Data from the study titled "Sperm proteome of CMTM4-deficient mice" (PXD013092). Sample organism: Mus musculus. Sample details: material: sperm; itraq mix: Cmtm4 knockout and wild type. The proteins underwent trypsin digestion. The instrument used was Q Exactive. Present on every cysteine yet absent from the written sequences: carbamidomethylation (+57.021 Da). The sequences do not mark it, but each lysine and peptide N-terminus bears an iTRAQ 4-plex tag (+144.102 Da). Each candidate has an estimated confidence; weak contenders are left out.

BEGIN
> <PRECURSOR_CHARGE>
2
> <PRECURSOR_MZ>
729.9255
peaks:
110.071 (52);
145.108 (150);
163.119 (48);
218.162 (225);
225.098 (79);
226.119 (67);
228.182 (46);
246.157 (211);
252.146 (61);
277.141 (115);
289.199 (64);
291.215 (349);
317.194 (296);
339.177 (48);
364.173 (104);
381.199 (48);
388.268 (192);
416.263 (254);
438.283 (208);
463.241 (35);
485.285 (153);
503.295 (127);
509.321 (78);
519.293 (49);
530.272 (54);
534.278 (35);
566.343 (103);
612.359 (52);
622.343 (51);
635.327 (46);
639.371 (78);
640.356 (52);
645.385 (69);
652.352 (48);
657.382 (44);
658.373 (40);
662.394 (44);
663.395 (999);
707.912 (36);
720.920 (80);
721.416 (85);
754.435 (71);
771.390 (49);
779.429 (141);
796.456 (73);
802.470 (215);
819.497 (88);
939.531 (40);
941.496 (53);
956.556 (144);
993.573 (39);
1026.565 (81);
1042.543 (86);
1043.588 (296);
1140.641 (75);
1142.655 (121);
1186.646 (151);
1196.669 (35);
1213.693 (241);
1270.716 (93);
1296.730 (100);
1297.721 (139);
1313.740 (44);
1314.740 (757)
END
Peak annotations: y1+ +K 291.215, y2+ +F 438.283, y3+ +A 509.321, y4+ +G 566.343, y5+ +P 663.395, y6+ +R 819.497, y7+ +H 956.556, y8+ +S 1043.588, y9+ +V 1142.655, y10+ +A 1213.693, b1+ +T 246.157, b2+ +A 317.194, b3+ +V 416.263, b4+ +S 503.295, b5+ +H 640.356, b6+ +R 796.456, y6-NH3+ 802.470, y7-NH3+ 939.531, y8-NH3+ 1026.565, y10-NH3+ 1196.669, b4-H2O+ 485.285, b5-H2O+ 622.343, b6-NH3+ 779.429, a1+ 218.162, a2+ 289.199, a3+ 388.268, a5+ 612.359, parent-H2O++ 720.920, parent-NH3++ 721.416, int SH 225.098, int PGA 226.119, int SHR 381.199, immonium H 110.071, tag ion 145.108
Proposed sequence: TAVSHRPGAFK
Est. probability: 99%
PTMs: only the fixed ones
Chemical formula: C60[13C]6H107N19[15N]2O16
Precursor error: +1.2 ppm
Matched intensity: 67%
From protein: Myeloid-derived growth factor (Mydgf, Q9CPT4)
Organism: Mus musculus